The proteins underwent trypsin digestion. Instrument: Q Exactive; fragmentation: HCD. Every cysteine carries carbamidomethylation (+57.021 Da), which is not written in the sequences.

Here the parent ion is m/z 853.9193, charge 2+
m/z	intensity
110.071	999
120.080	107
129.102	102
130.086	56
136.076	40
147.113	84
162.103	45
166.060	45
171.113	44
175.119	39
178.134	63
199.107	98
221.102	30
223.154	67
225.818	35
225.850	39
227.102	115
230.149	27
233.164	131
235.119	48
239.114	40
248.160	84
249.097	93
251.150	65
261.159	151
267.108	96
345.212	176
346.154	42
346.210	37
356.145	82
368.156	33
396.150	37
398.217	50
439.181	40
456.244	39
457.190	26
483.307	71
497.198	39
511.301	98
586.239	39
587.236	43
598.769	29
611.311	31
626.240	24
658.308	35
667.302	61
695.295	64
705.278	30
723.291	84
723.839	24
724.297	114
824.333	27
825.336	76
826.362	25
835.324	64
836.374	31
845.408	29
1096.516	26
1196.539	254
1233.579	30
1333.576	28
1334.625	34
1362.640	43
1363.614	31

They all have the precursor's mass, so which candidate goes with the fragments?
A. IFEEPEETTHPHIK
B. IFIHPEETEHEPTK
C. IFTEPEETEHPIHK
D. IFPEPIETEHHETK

B.

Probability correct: 99%
Assigned peaks:
imm(H) 110.071
imm(F) 120.080
y1-H2O 129.102
y1-NH3 130.086
y1 147.113
PT-CO internal 171.113
PT internal 199.107
IH-CO internal 223.154
PE internal 227.102
y2-H2O 230.149
a2 233.164
HP internal 235.119
EH-CO internal 239.114
y2 248.160
EH-H2O internal 249.097
IH internal 251.150
b2 261.159
EH internal 267.108
y3 345.212
PEE internal 356.145
TEH internal 368.156
EHE internal 396.150
FIH internal 398.217
y4-H2O 456.244
PEET internal 457.190
a4 483.307
ETEH internal 497.198
b4 511.301
y10(2+) 598.769
y5 611.311
y11-H2O(2+) 658.308
y11(2+) 667.302
PEETEH internal 723.291
y12(2+) 723.839
parent-NH3(2+) 845.408
b9 1096.516
y10 1196.539
b10 1233.579
y11 1333.576
a11 1334.625
b11 1362.640